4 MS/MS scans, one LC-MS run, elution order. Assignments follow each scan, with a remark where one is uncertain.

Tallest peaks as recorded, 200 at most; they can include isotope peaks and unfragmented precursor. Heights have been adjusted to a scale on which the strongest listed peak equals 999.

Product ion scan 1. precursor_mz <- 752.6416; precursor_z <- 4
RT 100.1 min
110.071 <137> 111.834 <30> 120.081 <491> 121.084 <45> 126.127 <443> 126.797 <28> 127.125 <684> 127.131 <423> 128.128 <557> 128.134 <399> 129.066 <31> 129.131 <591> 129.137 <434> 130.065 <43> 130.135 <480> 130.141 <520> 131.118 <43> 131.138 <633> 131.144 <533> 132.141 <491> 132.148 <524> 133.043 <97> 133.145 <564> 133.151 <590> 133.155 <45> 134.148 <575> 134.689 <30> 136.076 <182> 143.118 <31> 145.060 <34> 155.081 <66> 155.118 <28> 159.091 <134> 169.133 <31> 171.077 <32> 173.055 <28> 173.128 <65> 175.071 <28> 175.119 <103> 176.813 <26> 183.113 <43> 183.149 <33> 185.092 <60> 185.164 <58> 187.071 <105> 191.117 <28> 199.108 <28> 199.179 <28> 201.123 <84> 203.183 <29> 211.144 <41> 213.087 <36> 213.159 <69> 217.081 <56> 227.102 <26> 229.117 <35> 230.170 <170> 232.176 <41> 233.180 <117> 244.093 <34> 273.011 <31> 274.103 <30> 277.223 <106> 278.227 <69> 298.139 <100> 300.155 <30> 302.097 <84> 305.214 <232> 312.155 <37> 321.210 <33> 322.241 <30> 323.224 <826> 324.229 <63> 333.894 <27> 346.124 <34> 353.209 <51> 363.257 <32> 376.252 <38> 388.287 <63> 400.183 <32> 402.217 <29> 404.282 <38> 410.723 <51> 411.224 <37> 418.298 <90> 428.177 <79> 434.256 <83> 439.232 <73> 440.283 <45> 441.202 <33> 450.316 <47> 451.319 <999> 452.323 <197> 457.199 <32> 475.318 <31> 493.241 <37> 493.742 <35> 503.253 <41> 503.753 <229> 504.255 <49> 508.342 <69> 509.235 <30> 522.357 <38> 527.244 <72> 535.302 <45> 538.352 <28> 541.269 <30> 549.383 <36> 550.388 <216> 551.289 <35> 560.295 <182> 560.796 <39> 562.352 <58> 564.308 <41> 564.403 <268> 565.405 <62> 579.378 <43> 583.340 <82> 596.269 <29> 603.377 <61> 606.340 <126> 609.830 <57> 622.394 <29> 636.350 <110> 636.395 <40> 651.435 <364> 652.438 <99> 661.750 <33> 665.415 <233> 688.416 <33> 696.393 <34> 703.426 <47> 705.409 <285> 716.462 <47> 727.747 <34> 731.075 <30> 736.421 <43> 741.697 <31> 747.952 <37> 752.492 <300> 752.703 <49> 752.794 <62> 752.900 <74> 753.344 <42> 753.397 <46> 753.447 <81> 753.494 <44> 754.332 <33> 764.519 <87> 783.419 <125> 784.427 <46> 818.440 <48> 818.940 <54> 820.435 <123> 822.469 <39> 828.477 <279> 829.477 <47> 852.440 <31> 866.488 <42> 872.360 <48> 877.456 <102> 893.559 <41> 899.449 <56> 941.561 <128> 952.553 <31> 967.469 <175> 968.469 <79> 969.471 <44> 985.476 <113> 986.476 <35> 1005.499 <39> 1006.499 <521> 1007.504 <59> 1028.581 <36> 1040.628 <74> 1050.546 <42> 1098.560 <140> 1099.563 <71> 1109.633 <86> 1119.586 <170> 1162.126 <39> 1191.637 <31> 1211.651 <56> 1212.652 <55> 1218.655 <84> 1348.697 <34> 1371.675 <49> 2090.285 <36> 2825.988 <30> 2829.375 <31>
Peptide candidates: {"[TMTpro]-ETTFN[Deamidated]SLLC[Carbamidomethyl]PSGGEVSEELSLK[TMTpro] picked at isotope +1": "probable"}
Precursor neutral mass: 3006.537 Da (M+1 peak)
Fragment annotation: y1 = 451.319 | y2 = 564.403 | y3 = 651.435 | y4 = 764.519 | y5 = 893.559 | y7 = 1109.633 | y13²⁺ = 818.440 | b1 = 434.256 | b2 = 535.302 | b3 = 636.350 | b4 = 783.419 | b6 = 985.476 | b7 = 1098.560 | b8 = 1211.651 | b9 = 1371.675 | b6-H2O = 967.469 | internal GGE = 244.093 | internal SEE = 346.124 | internal PSGGE = 428.177 | internal PSGGEV = 527.244 | imm. F = 120.081 | imm. C(cam) = 133.043 | intact tag = 305.214 | tag reporter = 126.127 | tag reporter = 127.125 | tag reporter = 127.131 | tag reporter = 128.128 | tag reporter = 128.134 | tag reporter = 129.131 | tag reporter = 129.137 | tag reporter = 130.135 | tag reporter = 130.141 | tag reporter = 131.138 | tag reporter = 131.144 | tag reporter = 132.141 | tag reporter = 132.148 | tag reporter = 133.145 | tag reporter = 133.151 | tag reporter = 133.155 | tag reporter = 134.148 | imm. F isotope = 121.084 | y1 isotope = 452.323 | y2 isotope = 565.405 | y3 isotope = 652.438 | b4 isotope = 784.427 | y13²⁺ isotope = 818.940 | b6-H2O isotope = 968.469 | b6-H2O 2nd isotope = 969.471 | b6 isotope = 986.476 | b7 isotope = 1099.563 | b8 isotope = 1212.652

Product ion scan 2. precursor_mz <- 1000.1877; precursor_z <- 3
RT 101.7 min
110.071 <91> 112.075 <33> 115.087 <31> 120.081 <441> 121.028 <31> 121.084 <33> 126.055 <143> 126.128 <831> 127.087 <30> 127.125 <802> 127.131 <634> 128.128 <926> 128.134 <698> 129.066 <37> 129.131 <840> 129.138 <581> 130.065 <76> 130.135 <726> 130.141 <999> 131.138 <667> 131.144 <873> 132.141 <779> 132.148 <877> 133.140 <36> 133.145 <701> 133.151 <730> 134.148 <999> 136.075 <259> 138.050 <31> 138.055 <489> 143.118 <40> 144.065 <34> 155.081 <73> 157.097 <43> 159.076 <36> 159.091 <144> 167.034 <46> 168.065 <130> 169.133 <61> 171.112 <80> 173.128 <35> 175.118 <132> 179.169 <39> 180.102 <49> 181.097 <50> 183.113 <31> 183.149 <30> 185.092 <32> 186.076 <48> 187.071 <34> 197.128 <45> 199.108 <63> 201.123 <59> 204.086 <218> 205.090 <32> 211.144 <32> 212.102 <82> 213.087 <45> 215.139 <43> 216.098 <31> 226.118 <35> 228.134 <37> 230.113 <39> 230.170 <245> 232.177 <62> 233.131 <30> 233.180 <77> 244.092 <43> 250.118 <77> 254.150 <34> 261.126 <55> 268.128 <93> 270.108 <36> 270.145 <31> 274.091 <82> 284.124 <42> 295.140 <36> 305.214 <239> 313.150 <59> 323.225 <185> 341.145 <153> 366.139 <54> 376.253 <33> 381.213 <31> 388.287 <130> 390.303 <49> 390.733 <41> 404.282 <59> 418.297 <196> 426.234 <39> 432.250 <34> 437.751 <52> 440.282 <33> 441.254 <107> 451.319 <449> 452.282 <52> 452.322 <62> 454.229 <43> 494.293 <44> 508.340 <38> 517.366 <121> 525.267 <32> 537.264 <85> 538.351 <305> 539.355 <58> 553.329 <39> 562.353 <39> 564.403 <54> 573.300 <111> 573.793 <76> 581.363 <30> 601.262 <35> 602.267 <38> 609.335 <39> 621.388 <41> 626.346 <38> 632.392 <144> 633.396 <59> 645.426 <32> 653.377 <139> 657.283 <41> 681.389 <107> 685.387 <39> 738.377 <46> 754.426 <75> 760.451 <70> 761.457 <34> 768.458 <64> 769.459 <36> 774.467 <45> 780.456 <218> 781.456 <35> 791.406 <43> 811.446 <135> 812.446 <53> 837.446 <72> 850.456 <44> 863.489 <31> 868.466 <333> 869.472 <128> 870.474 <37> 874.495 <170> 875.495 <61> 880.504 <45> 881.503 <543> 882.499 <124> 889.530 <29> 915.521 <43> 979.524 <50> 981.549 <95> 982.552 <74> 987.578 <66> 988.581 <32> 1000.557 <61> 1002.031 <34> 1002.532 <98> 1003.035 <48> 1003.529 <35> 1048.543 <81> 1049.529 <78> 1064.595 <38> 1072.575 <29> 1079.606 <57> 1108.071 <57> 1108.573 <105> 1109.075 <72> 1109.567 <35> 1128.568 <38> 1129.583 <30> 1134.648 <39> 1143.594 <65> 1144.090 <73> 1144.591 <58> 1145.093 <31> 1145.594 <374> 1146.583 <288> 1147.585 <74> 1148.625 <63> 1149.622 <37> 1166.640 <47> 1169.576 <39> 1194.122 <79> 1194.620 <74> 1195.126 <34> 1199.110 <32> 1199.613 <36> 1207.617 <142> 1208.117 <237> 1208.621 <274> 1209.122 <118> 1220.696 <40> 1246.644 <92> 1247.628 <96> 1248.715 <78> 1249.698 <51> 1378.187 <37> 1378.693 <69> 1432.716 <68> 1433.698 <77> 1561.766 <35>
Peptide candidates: {"[TMTpro]-FTQVTPTSLSAQWTPPN[Deamidated]VQ[Deamidated]LTGYR": "possible", "[TMTpro]-FTQVTPTSLSAQ[Deamidated]WTPPNVQ[Deamidated]LTGYR": "unlikely", "[TMTpro]-FTQVTPTSLSAQWTPPNVQ[Deamidated]LTGYR picked at isotope +1": "unlikely"}
Precursor neutral mass: 2997.541 Da
Fragment annotation, taking the likeliest candidate: y1 = 175.118 | y5 = 609.335 | y6 = 738.377 | y7 = 837.446 | y9 = 1049.529 | y9²⁺ = 525.267 | y10 = 1146.583 | y10²⁺ = 573.793 | y11 = 1247.628 | y12 = 1433.698 | y13 = 1561.766 | b1 = 452.282 | b2 = 553.329 | b3 = 681.389 | b4 = 780.456 | b5 = 881.503 | b7 = 1079.606 | b8 = 1166.640 | y10-H2O = 1128.568 | b5-H2O = 863.489 | b8-H2O = 1148.625 | internal QVTP = 426.234 | imm. F = 120.081 | imm. Y = 136.075 | imm. W = 159.091 | intact tag = 305.214 | tag reporter = 126.128 | tag reporter = 127.125 | tag reporter = 127.131 | tag reporter = 128.128 | tag reporter = 128.134 | tag reporter = 129.131 | tag reporter = 129.138 | tag reporter = 130.135 | tag reporter = 130.141 | tag reporter = 131.138 | tag reporter = 131.144 | tag reporter = 132.141 | tag reporter = 132.148 | tag reporter = 133.140 | tag reporter = 133.145 | tag reporter = 133.151 | tag reporter = 134.148 | imm. F isotope = 121.084 | b4 isotope = 781.456 | b5 isotope = 882.499 | y10 isotope = 1147.585 | b8-H2O isotope = 1149.622

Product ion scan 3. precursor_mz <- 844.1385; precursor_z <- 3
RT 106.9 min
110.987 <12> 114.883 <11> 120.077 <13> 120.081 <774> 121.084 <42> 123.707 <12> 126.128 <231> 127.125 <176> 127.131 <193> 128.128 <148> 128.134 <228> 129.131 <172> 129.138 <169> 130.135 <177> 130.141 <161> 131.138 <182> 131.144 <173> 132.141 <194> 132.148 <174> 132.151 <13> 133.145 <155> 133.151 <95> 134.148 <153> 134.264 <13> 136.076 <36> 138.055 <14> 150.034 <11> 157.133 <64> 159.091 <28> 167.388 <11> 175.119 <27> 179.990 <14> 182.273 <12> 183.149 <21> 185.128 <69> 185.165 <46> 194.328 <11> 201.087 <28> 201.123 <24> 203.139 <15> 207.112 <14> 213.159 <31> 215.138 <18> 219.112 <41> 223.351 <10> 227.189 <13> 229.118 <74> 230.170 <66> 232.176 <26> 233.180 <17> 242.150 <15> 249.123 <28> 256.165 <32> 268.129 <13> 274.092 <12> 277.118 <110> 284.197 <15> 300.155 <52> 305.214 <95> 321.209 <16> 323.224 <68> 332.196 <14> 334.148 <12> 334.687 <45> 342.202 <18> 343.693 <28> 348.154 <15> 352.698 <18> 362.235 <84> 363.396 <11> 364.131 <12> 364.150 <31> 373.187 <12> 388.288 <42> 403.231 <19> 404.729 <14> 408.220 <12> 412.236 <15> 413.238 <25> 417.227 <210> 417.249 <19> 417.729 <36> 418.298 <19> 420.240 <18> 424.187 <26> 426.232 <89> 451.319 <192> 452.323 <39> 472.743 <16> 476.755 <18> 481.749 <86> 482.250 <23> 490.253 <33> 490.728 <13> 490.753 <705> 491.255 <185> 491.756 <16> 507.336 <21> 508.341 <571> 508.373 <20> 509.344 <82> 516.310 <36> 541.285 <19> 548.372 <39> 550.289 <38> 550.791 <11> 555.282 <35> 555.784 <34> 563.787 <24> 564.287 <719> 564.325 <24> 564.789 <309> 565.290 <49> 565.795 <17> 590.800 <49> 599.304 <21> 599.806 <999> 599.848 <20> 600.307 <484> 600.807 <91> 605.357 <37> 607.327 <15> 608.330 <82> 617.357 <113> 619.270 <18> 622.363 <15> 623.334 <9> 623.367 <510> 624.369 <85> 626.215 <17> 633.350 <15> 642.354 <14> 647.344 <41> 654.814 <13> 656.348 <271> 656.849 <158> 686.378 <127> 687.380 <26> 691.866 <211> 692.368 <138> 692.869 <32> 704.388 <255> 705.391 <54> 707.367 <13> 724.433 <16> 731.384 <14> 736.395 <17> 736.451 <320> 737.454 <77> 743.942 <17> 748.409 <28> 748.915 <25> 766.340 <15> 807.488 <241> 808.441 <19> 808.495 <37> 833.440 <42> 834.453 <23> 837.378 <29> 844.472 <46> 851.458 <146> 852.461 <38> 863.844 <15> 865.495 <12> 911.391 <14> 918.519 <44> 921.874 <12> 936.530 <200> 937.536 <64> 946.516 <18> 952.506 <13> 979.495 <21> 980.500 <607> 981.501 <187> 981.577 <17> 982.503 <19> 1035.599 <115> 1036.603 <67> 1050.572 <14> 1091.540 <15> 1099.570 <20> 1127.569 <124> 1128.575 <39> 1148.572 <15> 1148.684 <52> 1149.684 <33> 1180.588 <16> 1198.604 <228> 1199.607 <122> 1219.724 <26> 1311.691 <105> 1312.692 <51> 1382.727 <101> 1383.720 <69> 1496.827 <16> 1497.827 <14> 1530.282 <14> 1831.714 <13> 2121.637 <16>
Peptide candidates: {"[TMTpro]-GPGTSFEFALAIVEALN[Deamidated]GK[TMTpro]": "confident"}
Precursor neutral mass: 2529.394 Da
Fragment annotation: y1 = 451.319 | y2 = 508.341 | y3 = 623.367 | y4 = 736.451 | y5 = 807.488 | y6 = 936.530 | y7 = 1035.599 | y8 = 1148.684 | y9 = 1219.724 | b1 = 362.235 | b3 = 516.310 | b4 = 617.357 | b5 = 704.388 | b6 = 851.458 | b7 = 980.500 | b8 = 1127.569 | b9 = 1198.604 | b10 = 1311.691 | b11 = 1382.727 | y3-H2O = 605.357 | y6-H2O = 918.519 | b5-H2O = 686.378 | b6-H2O = 833.440 | b9-H2O = 1180.588 | a7 = 952.506 | a8 = 1099.570 | internal AL-CO = 157.133 | internal AL = 185.128 | internal IV-CO = 185.165 | internal EA = 201.087 | internal VE-CO = 201.123 | internal IV = 213.159 | internal FA = 219.112 | internal VE = 229.118 | internal FE-CO = 249.123 | internal ALA = 256.165 | internal FE = 277.118 | internal AIV = 284.197 | internal VEA = 300.155 | internal FAL = 332.196 | internal IVE = 342.202 | internal EFA = 348.154 | internal SFE = 364.150 | internal FALA = 403.231 | internal AIVE = 413.238 | internal FEF = 424.187 | internal PGTSFE = 619.270 | imm. F = 120.081 | intact tag = 305.214 | tag reporter = 126.128 | tag reporter = 127.125 | tag reporter = 127.131 | tag reporter = 128.128 | tag reporter = 128.134 | tag reporter = 129.131 | tag reporter = 129.138 | tag reporter = 130.135 | tag reporter = 130.141 | tag reporter = 131.138 | tag reporter = 131.144 | tag reporter = 132.141 | tag reporter = 132.148 | tag reporter = 132.151 | tag reporter = 133.145 | tag reporter = 133.151 | tag reporter = 134.148 | imm. F isotope = 121.084 | y1 isotope = 452.323 | y2 isotope = 509.344 | y3 isotope = 624.369 | b5-H2O isotope = 687.380 | b5 isotope = 705.391 | y4 isotope = 737.454 | y5 isotope = 808.495 | b6 isotope = 852.461 | y6 isotope = 937.536 | b7 isotope = 981.501 | b7 2nd isotope = 982.503 | y7 isotope = 1036.603 | b8 isotope = 1128.575 | y8 isotope = 1149.684 | b9 isotope = 1199.607 | b10 isotope = 1312.692 | b11 isotope = 1383.720

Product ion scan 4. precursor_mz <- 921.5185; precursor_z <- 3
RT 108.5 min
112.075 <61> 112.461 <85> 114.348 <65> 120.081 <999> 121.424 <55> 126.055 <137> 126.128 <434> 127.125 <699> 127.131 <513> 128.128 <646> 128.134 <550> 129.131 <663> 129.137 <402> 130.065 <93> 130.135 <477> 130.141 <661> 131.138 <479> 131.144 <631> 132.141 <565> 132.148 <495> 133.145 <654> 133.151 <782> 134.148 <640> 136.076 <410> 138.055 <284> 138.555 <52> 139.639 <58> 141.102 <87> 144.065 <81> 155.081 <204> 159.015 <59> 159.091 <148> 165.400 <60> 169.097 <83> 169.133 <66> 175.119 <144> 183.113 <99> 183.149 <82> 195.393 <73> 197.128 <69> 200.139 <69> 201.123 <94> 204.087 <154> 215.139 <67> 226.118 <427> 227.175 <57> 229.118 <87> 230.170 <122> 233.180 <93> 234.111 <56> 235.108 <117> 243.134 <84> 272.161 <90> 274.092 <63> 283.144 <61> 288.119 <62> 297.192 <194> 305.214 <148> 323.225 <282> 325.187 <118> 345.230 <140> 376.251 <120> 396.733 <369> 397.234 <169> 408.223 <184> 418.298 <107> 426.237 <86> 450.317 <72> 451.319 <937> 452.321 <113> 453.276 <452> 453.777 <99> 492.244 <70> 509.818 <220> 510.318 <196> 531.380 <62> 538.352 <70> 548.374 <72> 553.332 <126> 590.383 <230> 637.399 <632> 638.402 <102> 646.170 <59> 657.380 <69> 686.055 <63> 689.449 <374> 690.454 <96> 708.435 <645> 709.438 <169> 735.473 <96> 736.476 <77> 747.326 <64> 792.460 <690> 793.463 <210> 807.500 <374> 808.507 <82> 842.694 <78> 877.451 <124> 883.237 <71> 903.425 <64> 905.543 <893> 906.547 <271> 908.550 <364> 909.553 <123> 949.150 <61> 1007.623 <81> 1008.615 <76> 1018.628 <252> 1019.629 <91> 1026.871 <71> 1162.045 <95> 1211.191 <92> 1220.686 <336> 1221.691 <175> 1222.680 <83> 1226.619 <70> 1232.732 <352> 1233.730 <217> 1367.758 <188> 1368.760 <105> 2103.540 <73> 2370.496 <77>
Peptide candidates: {"[TMTpro]-ATLVCLISDFYPGAVTVAWK[TMTpro]": "confident"}
Precursor neutral mass: 2761.534 Da
Fragment annotation: y1 = 451.319 | y2 = 637.399 | y3 = 708.435 | y4 = 807.500 | y5 = 908.550 | y6 = 1007.623 | y9 = 1232.732 | b1 = 376.251 | b3 = 590.383 | b4 = 689.449 | b5 = 792.460 | b6 = 905.543 | b7 = 1018.628 | b9 = 1220.686 | b10 = 1367.758 | internal PG = 155.081 | internal IS-H2O = 183.113 | internal TL-H2O = 197.128 | internal IS = 201.123 | internal TL = 215.139 | internal PGA = 226.118 | internal LI = 227.175 | internal AVT = 272.161 | internal PGAV = 325.187 | internal PGAVT = 426.237 | imm. F = 120.081 | imm. Y = 136.076 | imm. W = 159.091 | intact tag = 305.214 | tag reporter = 126.128 | tag reporter = 127.125 | tag reporter = 127.131 | tag reporter = 128.128 | tag reporter = 128.134 | tag reporter = 129.131 | tag reporter = 129.137 | tag reporter = 130.135 | tag reporter = 130.141 | tag reporter = 131.138 | tag reporter = 131.144 | tag reporter = 132.141 | tag reporter = 132.148 | tag reporter = 133.145 | tag reporter = 133.151 | tag reporter = 134.148 | y1 isotope = 452.321 | y2 isotope = 638.402 | b4 isotope = 690.454 | y3 isotope = 709.438 | b5 isotope = 793.463 | y4 isotope = 808.507 | b6 isotope = 906.547 | y5 isotope = 909.553 | b7 isotope = 1019.629 | b9 isotope = 1221.691 | y9 isotope = 1233.730 | b10 isotope = 1368.760

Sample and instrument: Species of origin: Homo sapiens. The digesting enzyme was trypsin. Fragment spectra were generated by HCD and measured on Orbitrap Exploris 480.